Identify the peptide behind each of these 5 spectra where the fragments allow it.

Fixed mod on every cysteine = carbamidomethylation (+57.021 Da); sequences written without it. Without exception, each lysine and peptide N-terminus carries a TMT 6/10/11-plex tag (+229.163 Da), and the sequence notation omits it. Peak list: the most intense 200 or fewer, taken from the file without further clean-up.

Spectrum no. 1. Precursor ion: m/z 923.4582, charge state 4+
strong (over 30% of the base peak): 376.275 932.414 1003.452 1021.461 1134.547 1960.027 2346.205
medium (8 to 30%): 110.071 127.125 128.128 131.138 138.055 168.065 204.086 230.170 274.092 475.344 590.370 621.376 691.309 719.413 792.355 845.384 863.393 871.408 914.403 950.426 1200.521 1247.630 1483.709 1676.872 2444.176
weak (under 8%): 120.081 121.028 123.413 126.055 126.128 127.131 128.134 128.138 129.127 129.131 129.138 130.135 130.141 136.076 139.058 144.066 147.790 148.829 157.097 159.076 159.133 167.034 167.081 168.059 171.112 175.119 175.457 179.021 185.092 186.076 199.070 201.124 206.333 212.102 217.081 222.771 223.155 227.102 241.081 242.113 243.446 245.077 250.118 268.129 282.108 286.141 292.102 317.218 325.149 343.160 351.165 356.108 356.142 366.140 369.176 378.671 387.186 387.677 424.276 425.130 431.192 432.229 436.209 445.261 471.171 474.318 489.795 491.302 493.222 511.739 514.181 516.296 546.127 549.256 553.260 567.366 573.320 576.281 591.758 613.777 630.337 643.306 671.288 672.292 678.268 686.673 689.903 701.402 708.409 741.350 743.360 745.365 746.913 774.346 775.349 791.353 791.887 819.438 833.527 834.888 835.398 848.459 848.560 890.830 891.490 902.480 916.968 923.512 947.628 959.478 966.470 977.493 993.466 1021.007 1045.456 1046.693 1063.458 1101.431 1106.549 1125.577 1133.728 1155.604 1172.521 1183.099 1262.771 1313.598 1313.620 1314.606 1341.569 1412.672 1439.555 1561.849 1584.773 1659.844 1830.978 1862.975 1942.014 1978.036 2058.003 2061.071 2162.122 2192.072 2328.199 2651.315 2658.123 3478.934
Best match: DSGSDTASAIIPSTTPSVDS(+79.97)DDESVVKDK
Confidence: 85%
Also possible: DSGSDTASAIIPSTTPS(+79.97)VDSDDESVVKDK, probability 10%
Fragment annotation (top candidate):
126.128	reporter ion
127.125	reporter ion
127.131	reporter ion
128.128	reporter ion
128.134	reporter ion
128.138	reporter ion
129.127	reporter ion
129.131	reporter ion
129.138	reporter ion
130.135	reporter ion
130.141	reporter ion
131.138	reporter ion
157.097	internal-PS-CO
159.076	internal-AS
167.081	internal-PS-H2O
185.092	internal-PS
199.070	internal-DT-H2O
217.081	internal-DT
230.170	cleaved tag
245.077	internal-DE
268.129	internal-PST-H2O
286.141	internal-PST
376.275	y1
387.186	internal-PSTT
432.229	b2
474.318	y4++
491.302	y2
567.366	y6++
576.281	b4
686.673	y14+++
691.309	b5
746.913	y9++
774.346	b6-H2O
792.355	b6
835.398	a7
845.384	b7-H2O
848.560	y3
863.393	b7
932.414	b8-H2O
947.628	y4
950.426	b8
993.466	a9
1003.452	b9-H2O
1021.461	b9
1046.693	y5
1106.549	a10
1133.728	y6
1134.547	b10
1247.630	b11
1262.771	y7
1561.849	y10-H3PO4
1676.872	y11-H3PO4
1862.975	y13-H3PO4
1960.027	y14-H3PO4
2058.003	y14
2061.071	y15-H3PO4
2162.122	y16-H3PO4
2346.205	y18-H3PO4
2444.176	y18

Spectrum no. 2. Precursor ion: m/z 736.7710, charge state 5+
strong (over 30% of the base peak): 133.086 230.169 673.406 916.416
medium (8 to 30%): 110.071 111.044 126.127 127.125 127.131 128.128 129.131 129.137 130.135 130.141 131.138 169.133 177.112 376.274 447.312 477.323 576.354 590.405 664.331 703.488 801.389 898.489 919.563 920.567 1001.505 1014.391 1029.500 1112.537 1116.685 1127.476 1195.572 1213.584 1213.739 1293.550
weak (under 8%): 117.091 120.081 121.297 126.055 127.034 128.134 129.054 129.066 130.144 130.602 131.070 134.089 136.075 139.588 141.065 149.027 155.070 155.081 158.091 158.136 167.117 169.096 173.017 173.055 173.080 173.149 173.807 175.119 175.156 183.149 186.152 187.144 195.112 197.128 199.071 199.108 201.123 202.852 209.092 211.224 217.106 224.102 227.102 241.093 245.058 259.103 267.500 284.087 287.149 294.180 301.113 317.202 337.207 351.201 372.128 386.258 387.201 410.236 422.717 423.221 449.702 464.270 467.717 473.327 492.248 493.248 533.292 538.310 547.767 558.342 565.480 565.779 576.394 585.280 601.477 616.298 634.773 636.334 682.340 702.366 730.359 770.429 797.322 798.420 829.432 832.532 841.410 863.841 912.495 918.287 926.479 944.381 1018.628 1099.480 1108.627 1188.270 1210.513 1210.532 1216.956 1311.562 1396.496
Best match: SFS(+79.97)MHDLTTIQGDEPVGQRPYQPLPEAK
Confidence: 99%
Fragment annotation:
110.071	imm. H
120.081	imm. F
126.127	reporter ion
127.125	reporter ion
127.131	reporter ion
128.128	reporter ion
128.134	reporter ion
129.131	reporter ion
129.137	reporter ion
130.135	reporter ion
130.141	reporter ion
130.144	reporter ion
131.138	reporter ion
136.075	imm. Y
169.133	internal-PV-CO
173.055	internal-GD
197.128	internal-PV
199.108	internal-EP-CO
209.092	internal-EP-H2O
227.102	internal-EP
230.169	cleaved tag
301.113	internal-QGD
317.202	b1
337.207	y4++
376.274	y1
447.312	y2
464.270	b2
533.292	b3-H3PO4
538.310	internal-PVGQR
558.342	y3-H2O
565.779	b8-H3PO4++
576.354	y3
616.298	b9-H3PO4++
664.331	b4-H3PO4
673.406	y4
801.389	b5-H3PO4
916.416	b6-H3PO4
1014.391	b6
1029.500	b7-H3PO4
1099.480	a7
1127.476	b7
1210.513	b8-H2O
1311.562	b9-H2O

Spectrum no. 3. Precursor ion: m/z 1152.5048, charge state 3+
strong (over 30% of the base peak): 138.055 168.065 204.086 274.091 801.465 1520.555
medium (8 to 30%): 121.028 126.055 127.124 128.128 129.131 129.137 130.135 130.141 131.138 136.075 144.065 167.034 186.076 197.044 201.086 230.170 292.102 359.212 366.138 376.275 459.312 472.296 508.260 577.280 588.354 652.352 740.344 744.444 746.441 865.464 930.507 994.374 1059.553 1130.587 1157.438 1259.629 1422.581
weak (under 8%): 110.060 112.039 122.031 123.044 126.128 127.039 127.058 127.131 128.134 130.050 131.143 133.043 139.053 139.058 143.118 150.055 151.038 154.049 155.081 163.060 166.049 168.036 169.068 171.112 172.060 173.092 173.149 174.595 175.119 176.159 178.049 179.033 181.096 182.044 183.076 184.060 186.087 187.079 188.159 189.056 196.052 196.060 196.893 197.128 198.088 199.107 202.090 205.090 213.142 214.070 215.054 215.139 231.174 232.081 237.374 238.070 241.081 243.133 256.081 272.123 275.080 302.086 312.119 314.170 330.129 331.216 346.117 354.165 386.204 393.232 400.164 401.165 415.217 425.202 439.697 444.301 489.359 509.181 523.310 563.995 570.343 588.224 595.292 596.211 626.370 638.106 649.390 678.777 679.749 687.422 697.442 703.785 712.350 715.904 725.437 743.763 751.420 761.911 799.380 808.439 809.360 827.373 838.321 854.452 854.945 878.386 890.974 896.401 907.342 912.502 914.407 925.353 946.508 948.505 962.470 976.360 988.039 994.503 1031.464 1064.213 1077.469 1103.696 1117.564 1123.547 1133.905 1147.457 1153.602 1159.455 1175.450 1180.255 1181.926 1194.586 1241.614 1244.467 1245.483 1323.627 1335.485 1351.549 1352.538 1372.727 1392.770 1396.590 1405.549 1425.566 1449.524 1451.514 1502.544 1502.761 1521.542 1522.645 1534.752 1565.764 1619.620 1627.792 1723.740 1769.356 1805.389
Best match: YDS(+79.97)YSSYCNAVAEAEIEAEEGGVEM(+15.99)K
Confidence: 98%
Fragment annotation:
126.128	reporter ion
127.124	reporter ion
127.131	reporter ion
128.128	reporter ion
128.134	reporter ion
129.131	reporter ion
129.137	reporter ion
130.135	reporter ion
130.141	reporter ion
131.138	reporter ion
131.143	reporter ion
133.043	imm. C(cam)
136.075	imm. Y
230.170	cleaved tag
231.174	cleaved tag iso1
272.123	internal-AEA
312.119	internal-EAE-H2O
314.170	internal-AEI
330.129	internal-EAE
346.117	internal-CNA
376.275	y1
393.232	b1
401.165	internal-AEAE
459.312	y2-CH4SO
508.260	b2
509.181	internal-YCNA
523.310	y2
577.280	b3-H3PO4
588.354	y3-CH4SO
652.352	y3
687.422	y4-CH4SO
740.344	b4-H3PO4
744.444	y5-CH4SO
751.420	y4
801.465	y6-CH4SO
808.439	y5
827.373	b5-H3PO4
838.321	b4
865.464	y6
907.342	b5-H2O
914.407	b6-H3PO4
925.353	b5
930.507	y7-CH4SO
994.374	b6-H2O
994.503	y7
1059.553	y8-CH4SO
1077.469	b7-H3PO4
1123.547	y8
1130.587	y9-CH4SO
1147.457	a7
1157.438	b7-H2O
1175.450	b7
1194.586	y9
1259.629	y10-CH4SO
1323.627	y10
1335.485	b8
1351.549	b9-H3PO4
1422.581	b10-H3PO4
1449.524	b9
1502.544	b10-H2O
1520.555	b10
1565.764	y12
1619.620	b11

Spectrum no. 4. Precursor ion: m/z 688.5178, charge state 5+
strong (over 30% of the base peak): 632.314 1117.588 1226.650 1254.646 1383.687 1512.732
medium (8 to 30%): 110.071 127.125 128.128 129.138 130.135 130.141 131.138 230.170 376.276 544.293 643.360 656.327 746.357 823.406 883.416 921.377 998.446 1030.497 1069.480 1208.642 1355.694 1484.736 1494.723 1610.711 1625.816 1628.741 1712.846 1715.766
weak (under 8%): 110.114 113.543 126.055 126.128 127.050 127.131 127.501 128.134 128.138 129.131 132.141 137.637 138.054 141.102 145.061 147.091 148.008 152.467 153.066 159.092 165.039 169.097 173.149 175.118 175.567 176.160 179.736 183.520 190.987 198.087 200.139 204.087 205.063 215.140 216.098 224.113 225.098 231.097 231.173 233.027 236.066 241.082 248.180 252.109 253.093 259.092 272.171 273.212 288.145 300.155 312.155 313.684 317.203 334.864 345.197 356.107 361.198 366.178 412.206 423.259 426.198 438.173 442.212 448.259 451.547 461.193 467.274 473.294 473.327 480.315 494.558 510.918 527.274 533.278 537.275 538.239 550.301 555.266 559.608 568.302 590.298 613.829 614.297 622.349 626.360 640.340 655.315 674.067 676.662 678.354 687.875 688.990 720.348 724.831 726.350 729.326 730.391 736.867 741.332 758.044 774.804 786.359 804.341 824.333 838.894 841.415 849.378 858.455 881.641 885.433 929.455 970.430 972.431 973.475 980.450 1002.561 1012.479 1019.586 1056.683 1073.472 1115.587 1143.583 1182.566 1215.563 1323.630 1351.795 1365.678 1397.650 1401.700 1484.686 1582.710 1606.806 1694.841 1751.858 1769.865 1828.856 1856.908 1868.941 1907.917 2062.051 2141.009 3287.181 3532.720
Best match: DGSSKS(+79.97)DHEELSGSSTNLADHNPSSWR
Confidence: 65%
Also possible: DGS(+79.97)SKSDHEELSGSSTNLADHNPSSWR, probability 20%; DGSS(+79.97)KSDHEELSGSSTNLADHNPSSWR, probability 15%
Fragment annotation (top candidate):
110.071	imm. H
126.128	reporter ion
127.050	internal-GS-H2O
127.125	reporter ion
127.131	reporter ion
128.128	reporter ion
128.134	reporter ion
128.138	reporter ion
129.131	reporter ion
129.138	reporter ion
130.135	reporter ion
130.141	reporter ion
131.138	reporter ion
132.141	reporter ion iso1
145.061	internal-GS
159.092	imm. W
175.118	y1
198.087	internal-TN-H2O
216.098	internal-TN
224.113	internal-HN-CO
225.098	internal-DH-CO
230.170	cleaved tag
231.097	internal-EE-CO
231.173	cleaved tag iso1
241.082	internal-EE-H2O
252.109	internal-HN
253.093	internal-DH
259.092	internal-EE
300.155	internal-LAD
317.203	a1
345.197	b1
361.198	y2
438.173	internal-ADHN
442.212	y7++
451.547	b8+++
467.274	b5++
494.558	b9+++
632.314	y5
729.326	y6-NH3
741.332	b9++
746.357	y6
786.359	y14++
849.378	y16-H2O++
883.416	y7
885.433	b13-H3PO4++
998.446	y8
1002.561	b6-H3PO4
1069.480	y9
1117.588	b7-H3PO4
1182.566	y10
1215.563	b7
1254.646	b8-H3PO4
1383.687	b9-H3PO4
1397.650	y12
1484.686	y13
1512.732	b10-H3PO4
1582.710	a10
1610.711	b10
1625.816	b11-H3PO4
1628.741	y15
1712.846	b12-H3PO4
1715.766	y16
1769.865	b13-H3PO4
1828.856	y17
1856.908	b14-H3PO4

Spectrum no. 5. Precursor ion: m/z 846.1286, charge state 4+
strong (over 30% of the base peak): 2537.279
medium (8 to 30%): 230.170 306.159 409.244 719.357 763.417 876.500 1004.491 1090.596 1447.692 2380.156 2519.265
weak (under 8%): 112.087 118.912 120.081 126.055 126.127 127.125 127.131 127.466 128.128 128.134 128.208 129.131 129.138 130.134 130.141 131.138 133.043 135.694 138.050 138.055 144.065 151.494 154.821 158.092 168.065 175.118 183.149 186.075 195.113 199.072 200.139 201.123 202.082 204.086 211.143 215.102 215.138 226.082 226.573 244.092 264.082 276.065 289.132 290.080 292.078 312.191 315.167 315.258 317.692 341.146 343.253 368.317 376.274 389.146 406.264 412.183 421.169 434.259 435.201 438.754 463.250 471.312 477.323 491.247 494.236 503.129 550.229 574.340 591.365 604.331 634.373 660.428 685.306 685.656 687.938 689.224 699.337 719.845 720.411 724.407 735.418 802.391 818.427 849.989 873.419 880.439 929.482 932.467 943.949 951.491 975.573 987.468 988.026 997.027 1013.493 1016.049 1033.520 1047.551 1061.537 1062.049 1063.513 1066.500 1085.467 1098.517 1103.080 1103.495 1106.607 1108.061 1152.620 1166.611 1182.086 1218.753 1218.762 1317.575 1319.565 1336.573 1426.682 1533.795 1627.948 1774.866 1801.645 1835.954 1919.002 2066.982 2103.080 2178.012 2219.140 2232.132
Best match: TCIDVNECDLNSNICMFGECENTK
Confidence: 90%
Fragment annotation:
120.081	imm. F
126.127	reporter ion
127.125	reporter ion
127.131	reporter ion
128.128	reporter ion
128.134	reporter ion
129.131	reporter ion
129.138	reporter ion
130.134	reporter ion
130.141	reporter ion
131.138	reporter ion
133.043	imm. C(cam)
230.170	cleaved tag
376.274	y1
463.250	a2
477.323	y2
491.247	b2
574.340	y3-NH3
591.365	y3
604.331	b3
719.357	b4
720.411	y4
818.427	b5
880.439	y5
932.467	b6
1066.500	y7
1336.573	b9

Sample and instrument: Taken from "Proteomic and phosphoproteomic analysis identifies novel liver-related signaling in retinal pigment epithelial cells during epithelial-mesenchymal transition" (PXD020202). Sample: Homo sapiens. The proteins had been digested by trypsin. MS/MS acquired on Q Exactive. The software merged each recognised isotope cluster into one peak at charge 1.